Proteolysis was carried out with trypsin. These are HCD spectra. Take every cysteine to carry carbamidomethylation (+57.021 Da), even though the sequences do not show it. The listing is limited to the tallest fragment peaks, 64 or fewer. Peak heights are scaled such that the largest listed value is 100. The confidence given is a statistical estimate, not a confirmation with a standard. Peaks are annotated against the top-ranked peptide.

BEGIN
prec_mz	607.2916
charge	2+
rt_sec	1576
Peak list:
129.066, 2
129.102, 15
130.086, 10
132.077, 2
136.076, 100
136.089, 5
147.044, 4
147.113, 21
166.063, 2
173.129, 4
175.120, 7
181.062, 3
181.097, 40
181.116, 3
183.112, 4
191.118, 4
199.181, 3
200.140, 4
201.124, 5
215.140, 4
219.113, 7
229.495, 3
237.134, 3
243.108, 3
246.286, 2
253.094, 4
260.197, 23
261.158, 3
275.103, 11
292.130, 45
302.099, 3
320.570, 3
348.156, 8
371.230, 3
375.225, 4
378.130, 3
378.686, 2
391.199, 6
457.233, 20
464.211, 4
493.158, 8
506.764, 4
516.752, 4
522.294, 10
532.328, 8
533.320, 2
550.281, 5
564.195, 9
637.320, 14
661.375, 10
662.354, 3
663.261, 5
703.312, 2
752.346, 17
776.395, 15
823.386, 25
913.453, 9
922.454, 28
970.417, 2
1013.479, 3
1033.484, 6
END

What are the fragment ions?
y1 +K: 147.113
y2 +I: 260.197
y3 +D: 375.225
y4 +F: 522.294
y5 +D: 637.320
y6 +N[Deamidated]: 752.346
y7 +A: 823.386
y8 +V: 922.454
b2 +YQ: 292.130
b3 +V: 391.199
y1-H2O: 129.102
y1-NH3: 130.086
y9-NH3: 1033.484
y9-H2O++: 516.752
b2-NH3: 275.103
internal-AN[Deamidated]D: 302.099
internal-N[Deamidated]DF: 378.130
internal-N[Deamidated]DFD: 493.158
immonium Y: 136.076

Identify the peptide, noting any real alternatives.
- YQVAN[Deamidated]DFDIK	99%

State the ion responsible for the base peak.
m/z 136.076 is immonium Y: the immonium ion of tyrosine.

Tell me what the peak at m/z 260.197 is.
That's y2 at m/z 260.197, in other words the last 2 residues (IK), charge 1+.